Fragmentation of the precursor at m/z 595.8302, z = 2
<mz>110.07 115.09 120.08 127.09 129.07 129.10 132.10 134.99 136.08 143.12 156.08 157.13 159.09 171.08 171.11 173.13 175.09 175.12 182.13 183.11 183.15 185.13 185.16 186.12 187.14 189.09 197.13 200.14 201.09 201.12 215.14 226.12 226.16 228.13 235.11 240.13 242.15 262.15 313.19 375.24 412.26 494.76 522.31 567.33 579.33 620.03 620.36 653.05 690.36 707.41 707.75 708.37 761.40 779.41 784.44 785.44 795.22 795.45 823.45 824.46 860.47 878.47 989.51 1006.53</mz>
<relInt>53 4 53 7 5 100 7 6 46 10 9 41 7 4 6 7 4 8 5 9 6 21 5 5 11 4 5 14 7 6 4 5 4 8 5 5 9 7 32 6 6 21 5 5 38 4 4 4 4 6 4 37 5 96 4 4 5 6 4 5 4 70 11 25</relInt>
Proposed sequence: ALQVAEGFISR 0.99
Molecular formula: C53H87N15O16
Precursor error: +0.3 ppm
Matched intensity: 60%
Species: Homo sapiens
Peak labels: imm. F at 120.08; int VA-CO at 143.12; a2 at 157.13; int VA at 171.11; int IS-CO at 173.13; y1 at 175.12; int IS-H2O at 183.11; b2 at 185.13; int QV-CO at 200.14; int AE at 201.09; int IS at 201.12; int QV at 228.13; int LQ at 242.15; y2 at 262.15; b3 at 313.19; y3 at 375.24; b4 at 412.26; y9-H2O++ at 494.76; y4 at 522.31; y5 at 579.33; y6-H2O at 690.36; y6 at 708.37; y7-H2O at 761.40; y7 at 779.41; y8 at 878.47; y9-NH3 at 989.51; y9 at 1006.53

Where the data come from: The study covers Escherichia coli and Homo sapiens. Sample details: strain: A549; material: cells. Note that the peptides were measured with no protease digestion. Instrument and fragmentation method: Orbitrap Exploris 480, HCD.